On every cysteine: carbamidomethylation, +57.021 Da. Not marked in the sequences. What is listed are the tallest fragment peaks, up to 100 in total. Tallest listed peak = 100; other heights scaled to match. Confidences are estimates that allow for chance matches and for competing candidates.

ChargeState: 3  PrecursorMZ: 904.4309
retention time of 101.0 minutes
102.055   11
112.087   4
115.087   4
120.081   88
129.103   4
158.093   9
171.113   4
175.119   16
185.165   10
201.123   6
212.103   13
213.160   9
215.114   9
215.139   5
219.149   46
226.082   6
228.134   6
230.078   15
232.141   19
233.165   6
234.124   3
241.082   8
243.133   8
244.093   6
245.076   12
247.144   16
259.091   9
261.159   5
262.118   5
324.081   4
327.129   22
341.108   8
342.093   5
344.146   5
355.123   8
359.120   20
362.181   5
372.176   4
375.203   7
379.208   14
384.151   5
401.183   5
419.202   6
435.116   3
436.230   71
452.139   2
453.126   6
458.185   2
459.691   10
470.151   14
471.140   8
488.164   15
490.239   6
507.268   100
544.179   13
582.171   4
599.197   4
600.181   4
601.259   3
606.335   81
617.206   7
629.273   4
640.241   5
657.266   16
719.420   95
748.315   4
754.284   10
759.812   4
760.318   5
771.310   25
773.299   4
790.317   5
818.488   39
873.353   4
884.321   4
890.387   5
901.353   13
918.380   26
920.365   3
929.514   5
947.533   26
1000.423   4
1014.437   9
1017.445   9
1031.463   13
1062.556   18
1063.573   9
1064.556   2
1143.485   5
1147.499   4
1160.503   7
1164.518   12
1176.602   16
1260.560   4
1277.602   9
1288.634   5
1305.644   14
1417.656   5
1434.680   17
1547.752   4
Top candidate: FVPNDGCLNFIEENDEVLVAGFGR
Confidence in the match: 0.99
Mods: only the fixed ones | Molecular formula: C120H179N31O39S | Calculated monoisotopic mass: 2710.2697 Da | Precursor mass error: +0.4 ppm | Intensity explained: 79% | Measured neutral mass: 2710.271 Da | Residues whose order the peaks leave open: F1-V2, P3-C7, L8-N9
Explained peaks:
507.268: y5
719.420: y7
120.081: immonium F
606.335: y6
436.230: y4
219.149: a2
818.488: y8
947.533: y9
327.129: int. PND
359.120: int. END
232.141: y2
1062.556: y10
1434.680: y13
657.266: int. PNDGCL
175.119: y1
247.144: b2
1176.602: y11
488.164: int. EEND
230.078: int. ND
379.208: y3
1305.644: y12
544.179: int. PNDGC
212.103: int. PN
245.076: int. DE
1164.518: b10
102.055: immonium E
185.165: int. VL-CO
213.160: int. VL
215.114: y2-NH3
1277.602: b11
259.091: int. EE
1017.445: b9
158.093: y1-NH3
241.082: int. EE-H2O
341.108: int. END-H2O
243.133: int. IE
375.203: int. LNF
244.093: int. EN
228.134: int. LN
226.082: int. EN-H2O
419.202: y4-NH3
233.165: int. FI-CO
490.239: y5-NH3
344.146: int. DEV
362.181: y3-NH3
262.118: int. NF
215.139: int. IE-CO
384.151: int. PNDG
261.159: int. FI
1417.656: y13-NH3
929.514: y9-H2O
790.317: b7
372.176: int. IEE
773.299: b7-NH3
112.087: immonium R-NH3
1000.423: b9-NH3
171.113: int. VA
1260.560: b11-NH3
234.124: int. NF-CO
458.185: int. NDEV

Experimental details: Taxon: Homo sapiens. Experimental condition: material: colon tissue; method: LC-MS/MS, Q Exactive HF. Fragmentation by HCD.